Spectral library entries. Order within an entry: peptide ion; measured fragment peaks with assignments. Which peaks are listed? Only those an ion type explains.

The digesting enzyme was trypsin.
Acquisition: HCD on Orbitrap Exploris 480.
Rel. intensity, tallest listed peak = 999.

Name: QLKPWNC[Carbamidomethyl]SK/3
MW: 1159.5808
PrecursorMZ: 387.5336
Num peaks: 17
101.071 72 a1
129.102 999 y1-H2O
130.085 79 y1-NH3
147.113 132 y1
159.091 156 imm. W
234.144 86 y2
381.530 702 precursor-H2O+++
394.174 187 y3
396.178 103 y6++
450.271 116 b4-NH3
451.710 62 y7-NH3++
460.224 96 y7++
491.191 116 y4-NH3
508.217 252 y4
636.351 61 b5-NH3
694.297 77 y5
791.349 256 y6
Chance of being right: 0.99

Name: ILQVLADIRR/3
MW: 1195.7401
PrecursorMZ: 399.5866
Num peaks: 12
101.071 117 imm. Q
175.118 216 y1
199.180 639 a2
222.655 366 y3++
227.175 164 b2
300.155 129 int(LAD)
372.231 202 y6++
421.764 345 y7++
476.787 224 y8-H2O++
477.281 463 y8-NH3++
485.793 999 y8++
542.334 745 y9++
Chance of being right: 0.99

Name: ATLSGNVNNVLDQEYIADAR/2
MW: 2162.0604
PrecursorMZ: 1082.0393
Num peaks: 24
101.071 77 imm. Q
175.119 109 y1
246.156 529 y2
268.165 142 b3-H2O
361.183 196 y3
432.219 413 y4
527.244 108 b6-NH3
545.304 203 y5
625.329 107 b7-H2O
626.318 110 b7-NH3
643.341 188 b7
708.367 250 y6
837.403 228 y7
953.471 123 b10-NH3
965.467 336 y8
970.494 152 b10
1073.524 125 precursor-NH3++
1193.579 999 y10
1292.646 286 y11
1406.691 295 y12
1503.707 82 y13-NH3
1520.731 703 y13
1619.802 198 y14
1790.870 112 y16
Chance of being right: 0.99